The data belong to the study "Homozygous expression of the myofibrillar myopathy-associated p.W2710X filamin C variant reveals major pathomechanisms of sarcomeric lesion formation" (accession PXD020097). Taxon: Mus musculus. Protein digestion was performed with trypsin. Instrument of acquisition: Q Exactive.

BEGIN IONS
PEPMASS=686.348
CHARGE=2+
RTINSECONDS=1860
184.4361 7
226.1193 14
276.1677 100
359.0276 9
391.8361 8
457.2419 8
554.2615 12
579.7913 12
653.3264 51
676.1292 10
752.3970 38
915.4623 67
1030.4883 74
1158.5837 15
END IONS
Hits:
1) VNKDYVVYDTR	near certain, 99%
Mods: none; Calculated mass: 1370.6830 Da; Bonds covered: 7 of 10; Protein: Titin (Ttn, A2ASS6); Position in protein: 31078-31088; Observed mass: 1370.681 Da; Stretches of unproven order: V1-N2, Y8-D9, T10-R11
Peaks accounted for: y2 (276.17), y8 (1030.49), y7 (915.46), y5 (653.33), y6 (752.40), y9 (1158.58), y4 (554.26), y9(2+) (579.79), b4 (457.24)